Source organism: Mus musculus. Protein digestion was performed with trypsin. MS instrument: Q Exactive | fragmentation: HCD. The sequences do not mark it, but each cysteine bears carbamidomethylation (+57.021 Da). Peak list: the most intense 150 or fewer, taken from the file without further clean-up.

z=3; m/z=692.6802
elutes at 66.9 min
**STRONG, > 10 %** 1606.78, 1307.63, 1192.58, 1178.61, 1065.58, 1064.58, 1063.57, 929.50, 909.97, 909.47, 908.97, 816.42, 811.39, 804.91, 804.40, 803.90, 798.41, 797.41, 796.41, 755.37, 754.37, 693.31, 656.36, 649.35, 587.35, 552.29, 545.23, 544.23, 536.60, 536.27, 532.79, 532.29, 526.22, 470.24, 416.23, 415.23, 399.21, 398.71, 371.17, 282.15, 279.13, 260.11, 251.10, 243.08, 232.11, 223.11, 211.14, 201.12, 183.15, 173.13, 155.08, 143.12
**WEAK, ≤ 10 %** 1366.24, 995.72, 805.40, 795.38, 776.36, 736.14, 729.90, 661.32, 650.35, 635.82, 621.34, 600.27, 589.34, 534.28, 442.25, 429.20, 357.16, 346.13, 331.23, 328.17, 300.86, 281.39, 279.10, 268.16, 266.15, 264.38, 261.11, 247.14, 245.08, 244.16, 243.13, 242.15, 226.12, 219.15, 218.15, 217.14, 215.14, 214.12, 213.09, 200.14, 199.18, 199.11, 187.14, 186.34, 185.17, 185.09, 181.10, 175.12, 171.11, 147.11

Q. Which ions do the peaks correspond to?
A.
- 147.11: y1
- 415.23: y4
- 552.29: y5
- 796.41: y7
- 398.71: y7^2
- 1063.57: y10
- 532.29: y10^2
- 1178.61: y11
- 1307.63: y12
- 1606.78: y15
- 803.90: y15^2
- 908.97: y17^2
- 260.11: b2
- 357.16: b3
- 470.24: b4
- 795.38: y15-NH3^2
- 232.11: a2
- 442.25: a4
- 143.12: int GL-CO
- 155.08: int PG
- 171.11: int GL
- 181.10: int PT-H2O
- 183.15: int PL-CO
- 185.09: int DP-CO
- 199.11: int PT
- 211.14: int PL
- 213.09: int DP
- 245.08: int ED
- 268.16: int PGL
- 346.13: int TED
- 371.17: int CPL
- 429.20: int PTTE
- 544.23: int PTTED
- 649.35: int PGLPFH
- 261.11: b2+i
- 399.21: y7^2+i
- 416.23: y4+i
- 532.79: y10^2+i
- 545.23: int PTTED+i
- 797.41: y7+i
- 798.41: y7+2i
- 804.40: y15^2+i
- 804.91: y15^2+2i
- 805.40: y15^2+3i
- 909.47: y17^2+i
- 909.97: y17^2+2i
- 1064.58: y10+i
- 1065.58: y10+2i

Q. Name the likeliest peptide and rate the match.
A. VCPLPTTEDPGLPFHPNGK, 0.99